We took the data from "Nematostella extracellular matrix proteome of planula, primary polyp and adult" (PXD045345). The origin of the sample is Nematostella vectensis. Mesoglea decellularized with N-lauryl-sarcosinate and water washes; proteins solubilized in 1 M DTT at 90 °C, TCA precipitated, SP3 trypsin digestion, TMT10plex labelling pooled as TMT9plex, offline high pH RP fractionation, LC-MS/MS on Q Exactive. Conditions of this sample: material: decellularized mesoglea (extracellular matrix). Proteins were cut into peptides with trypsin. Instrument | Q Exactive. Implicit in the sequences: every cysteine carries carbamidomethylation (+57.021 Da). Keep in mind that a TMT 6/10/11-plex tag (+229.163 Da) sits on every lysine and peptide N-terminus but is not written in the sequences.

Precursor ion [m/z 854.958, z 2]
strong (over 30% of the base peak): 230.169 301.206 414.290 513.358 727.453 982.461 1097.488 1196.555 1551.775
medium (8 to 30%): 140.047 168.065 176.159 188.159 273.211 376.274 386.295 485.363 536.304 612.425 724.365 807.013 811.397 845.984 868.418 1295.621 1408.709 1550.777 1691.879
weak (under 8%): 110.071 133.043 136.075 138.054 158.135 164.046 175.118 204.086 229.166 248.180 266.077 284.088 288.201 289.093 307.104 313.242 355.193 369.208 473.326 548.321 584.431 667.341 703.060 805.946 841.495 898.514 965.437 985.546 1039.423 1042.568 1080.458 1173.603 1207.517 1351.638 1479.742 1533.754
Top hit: ALVVDNGSGMCK
Confidence: 0.99
Calculated mass: 1707.9054 Da; Intensity explained: 70%; Cleavages seen: 11 of 11; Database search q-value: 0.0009; Measured neutral mass: 1707.901 Da
Peak annotations: tag ion = 230.169; b2 = 414.290; b1 = 301.206; b3 = 513.358; b5 = 727.453; y7 = 982.461; y9 = 1196.555; y8 = 1097.488; y1 = 376.274; y10 = 1295.621; b4 = 612.425; y6 = 868.418; a1 = 273.211; y2 = 536.304; y4 = 724.365; y11 = 1408.709; a2 = 386.295; a3 = 485.363; y5 = 811.397; b9 = 1042.568; b6 = 841.495; y3 = 667.341; b7 = 898.514; y7-NH3 = 965.437; b8 = 985.546; y8-NH3 = 1080.458; imm(C(cam)) = 133.043; b10 = 1173.603; a4 = 584.431